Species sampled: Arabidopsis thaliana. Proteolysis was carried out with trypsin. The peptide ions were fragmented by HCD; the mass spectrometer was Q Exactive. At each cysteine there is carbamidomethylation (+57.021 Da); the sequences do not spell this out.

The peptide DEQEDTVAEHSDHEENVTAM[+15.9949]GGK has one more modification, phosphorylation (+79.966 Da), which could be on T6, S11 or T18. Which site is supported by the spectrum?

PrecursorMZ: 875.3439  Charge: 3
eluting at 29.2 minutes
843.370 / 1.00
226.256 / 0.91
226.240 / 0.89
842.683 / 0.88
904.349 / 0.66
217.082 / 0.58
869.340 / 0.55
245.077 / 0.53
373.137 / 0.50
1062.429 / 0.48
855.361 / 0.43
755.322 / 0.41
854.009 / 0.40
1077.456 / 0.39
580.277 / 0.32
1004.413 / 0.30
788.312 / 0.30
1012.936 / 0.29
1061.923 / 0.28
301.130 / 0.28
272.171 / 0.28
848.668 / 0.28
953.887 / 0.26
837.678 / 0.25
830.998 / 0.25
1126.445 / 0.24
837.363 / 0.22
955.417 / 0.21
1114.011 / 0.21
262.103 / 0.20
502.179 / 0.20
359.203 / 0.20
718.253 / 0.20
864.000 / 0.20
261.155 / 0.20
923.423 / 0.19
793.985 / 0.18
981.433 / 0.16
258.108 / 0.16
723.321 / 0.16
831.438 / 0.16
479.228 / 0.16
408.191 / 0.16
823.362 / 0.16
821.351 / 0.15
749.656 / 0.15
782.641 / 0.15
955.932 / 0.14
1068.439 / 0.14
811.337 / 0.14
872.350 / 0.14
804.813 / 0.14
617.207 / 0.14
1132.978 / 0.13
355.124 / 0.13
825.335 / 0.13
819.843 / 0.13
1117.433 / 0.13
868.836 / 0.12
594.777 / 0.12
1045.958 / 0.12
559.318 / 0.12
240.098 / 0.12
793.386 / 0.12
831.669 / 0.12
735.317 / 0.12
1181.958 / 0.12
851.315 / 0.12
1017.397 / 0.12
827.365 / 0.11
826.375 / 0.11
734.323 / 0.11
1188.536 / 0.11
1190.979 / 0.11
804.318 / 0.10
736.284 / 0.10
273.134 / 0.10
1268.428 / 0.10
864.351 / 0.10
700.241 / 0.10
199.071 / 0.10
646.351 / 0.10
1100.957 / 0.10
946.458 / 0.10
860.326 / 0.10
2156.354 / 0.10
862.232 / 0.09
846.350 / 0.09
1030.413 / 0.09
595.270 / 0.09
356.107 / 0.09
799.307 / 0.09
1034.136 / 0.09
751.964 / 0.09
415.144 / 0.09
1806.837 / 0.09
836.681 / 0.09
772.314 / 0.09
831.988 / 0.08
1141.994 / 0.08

Putting the modification on S11 matches b6 at 718.253, y16^2 at 904.349 and y17^2 at 953.887; putting it on T6 does not. Checked against y6 at 580.277, y11^2 at 594.777 and y8 at 793.386: S11 fits, no fit for T18. The modification sits at S11, so the peptide is DEQEDTVAEHS[+79.9663]DHEENVTAM[+15.9949]GGK.

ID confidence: very high
Marked peaks: a2 = 217.082 | int(EQ-H2O) = 240.098 | b2 = 245.077 | int(EQ) = 258.108 | y3 = 261.155 | b3-H2O = 355.124 | b3-NH3 = 356.107 | b3 = 373.137 | y4 = 408.191 | y5 = 479.228 | b4 = 502.179 | y6 = 580.277 | y11^2 = 594.777 | b5 = 617.207 | b6-H2O = 700.241 | b6 = 718.253 | y14-H3PO4^2 = 755.322 | y14-CH4SO^2 = 772.314 | y8 = 793.386 | y21^3 = 793.985 | b7-H2O = 799.307 | y14^2 = 804.318 | y14^2 isotope = 804.813 | y15-H3PO4^2 = 819.843 | precursor-H3PO4^3 = 842.683 | precursor-CH4SO^3 = 854.009 | y16-H3PO4^2 = 855.361 | y15-NH3^2 = 860.326 | y15^2 = 868.836 | precursor-H2O^3 = 869.340 | y16-CH4SO^2 = 872.350 | y16^2 = 904.349 | y17^2 = 953.887 | y18-H3PO4^2 = 955.417 | y18^2 = 1004.413 | y19-H3PO4^2 = 1012.936 | b9 = 1017.397 | y19^2 = 1061.923 | y19^2 isotope = 1062.429 | y20-H3PO4^2 = 1077.456 | y20-H2O^2 = 1117.433 | y20^2 = 1126.445 | y21-NH3^2 = 1181.958 | y11 = 1188.536